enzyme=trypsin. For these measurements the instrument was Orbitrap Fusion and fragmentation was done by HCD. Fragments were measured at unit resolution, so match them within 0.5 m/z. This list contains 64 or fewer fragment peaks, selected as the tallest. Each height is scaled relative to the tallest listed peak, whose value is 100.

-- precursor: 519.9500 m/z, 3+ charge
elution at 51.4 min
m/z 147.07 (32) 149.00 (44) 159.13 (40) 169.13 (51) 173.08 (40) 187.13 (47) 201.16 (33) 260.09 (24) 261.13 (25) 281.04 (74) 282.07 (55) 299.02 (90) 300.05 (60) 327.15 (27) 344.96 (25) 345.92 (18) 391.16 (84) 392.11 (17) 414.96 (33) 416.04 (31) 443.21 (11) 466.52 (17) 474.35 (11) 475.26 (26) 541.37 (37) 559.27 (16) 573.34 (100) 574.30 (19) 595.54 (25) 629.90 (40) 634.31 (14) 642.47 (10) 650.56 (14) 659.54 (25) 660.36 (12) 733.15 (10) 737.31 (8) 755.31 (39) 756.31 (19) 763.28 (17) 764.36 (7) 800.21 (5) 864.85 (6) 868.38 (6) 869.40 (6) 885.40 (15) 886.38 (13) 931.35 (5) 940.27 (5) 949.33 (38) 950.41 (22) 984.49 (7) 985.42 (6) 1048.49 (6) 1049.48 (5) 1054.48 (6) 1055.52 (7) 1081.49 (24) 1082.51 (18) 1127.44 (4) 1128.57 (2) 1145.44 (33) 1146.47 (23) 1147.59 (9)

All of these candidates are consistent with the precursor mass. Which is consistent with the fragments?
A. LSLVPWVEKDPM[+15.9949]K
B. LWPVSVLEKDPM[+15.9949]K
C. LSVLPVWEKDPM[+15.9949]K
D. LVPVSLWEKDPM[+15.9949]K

LSVLPVWEKDPM[+15.9949]K, candidate C. Count of matched b and y ions: 8 for A, 6 for B, 12 for C and 6 for D.

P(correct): 0.99
What each peak is: 147.07: y1; 159.13: Imm-W; 173.08: a2; 201.16: b2; 391.16: y3; 392.11: y3 M+1; 475.26: y7++; 573.34: y9++; 629.90: y10++; 634.31: y5; 763.28: y6; 764.36: y6 M+1; 931.35: y7-H2O; 949.33: y7; 950.41: y7 M+1; 1048.49: y8; 1127.44: y9-H2O; 1128.57: y9-H2O M+1; 1145.44: y9; 1146.47: y9 M+1